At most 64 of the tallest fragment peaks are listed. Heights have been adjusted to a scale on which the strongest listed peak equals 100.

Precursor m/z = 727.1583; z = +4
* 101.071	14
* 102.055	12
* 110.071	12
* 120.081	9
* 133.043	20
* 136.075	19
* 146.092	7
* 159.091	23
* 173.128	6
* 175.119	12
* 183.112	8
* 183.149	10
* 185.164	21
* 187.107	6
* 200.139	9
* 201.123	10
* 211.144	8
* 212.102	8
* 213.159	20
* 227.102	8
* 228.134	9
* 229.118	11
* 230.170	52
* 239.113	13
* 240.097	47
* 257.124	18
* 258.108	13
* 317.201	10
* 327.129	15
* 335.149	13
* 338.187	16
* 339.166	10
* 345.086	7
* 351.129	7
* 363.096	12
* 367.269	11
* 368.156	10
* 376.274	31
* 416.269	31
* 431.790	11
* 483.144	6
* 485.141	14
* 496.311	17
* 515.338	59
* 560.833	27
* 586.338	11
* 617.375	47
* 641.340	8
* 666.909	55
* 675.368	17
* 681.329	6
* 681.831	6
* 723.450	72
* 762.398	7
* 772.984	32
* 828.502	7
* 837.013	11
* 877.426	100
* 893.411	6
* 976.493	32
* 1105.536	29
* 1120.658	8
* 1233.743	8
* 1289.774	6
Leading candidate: (+229.16)-SVVC(+57.02)SDVEQQVIVIEEEK(+229.16)K(+229.16)
Conf.: 99%
Molecular formula: C118[13C]12H220N27[15N]3O41S
Theoretical neutral mass: 2904.6087 Da
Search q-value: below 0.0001
Protein: Probable ATP-dependent RNA helicase DDX46 (Ddx46, Q569Z5)
Position in protein: 587-605
Precursor neutral mass: 2904.604 Da
Interpreted peaks:
ion	m/z
Q immonium	101.07
E immonium	102.06
C(cam) immonium	133.04
int(VI-CO)	185.16
int(QV-CO)	200.14
int(VE-CO)	201.12
int(VI)	213.16
int(QV)	228.13
int(VE)	229.12
tag ion	230.17
int(EQ-H2O)	240.10
int(QQ)	257.12
int(EQ)	258.11
b1	317.20
int(C(+57.02)SD-H2O)	345.09
int(C(+57.02)SD)	363.10
y2++	367.27
y1	376.27
b2	416.27
y3++	431.79
y4++	496.31
b3	515.34
y5++	560.83
y6++	617.38
y7++	666.91
b4	675.37
y8++	723.45
b5	762.40
y9++	772.98
y10-NH3++	828.50
y10++	837.01
b6	877.43
b7	976.49
b8	1105.54
y5	1120.66
y6	1233.74

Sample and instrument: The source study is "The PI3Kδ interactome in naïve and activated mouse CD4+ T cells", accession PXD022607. The sample analysed here came from Mus musculus. Conditions of this sample: material: CD4+ T cell blasts; extract: streptavidin affinity purification; mixed: p110δ-AviTag vs control pull-down, unstimulated vs TCR-stimulated. For digestion, trypsin was used. Mass spectrometer Q Exactive Plus, fragmentation HCD.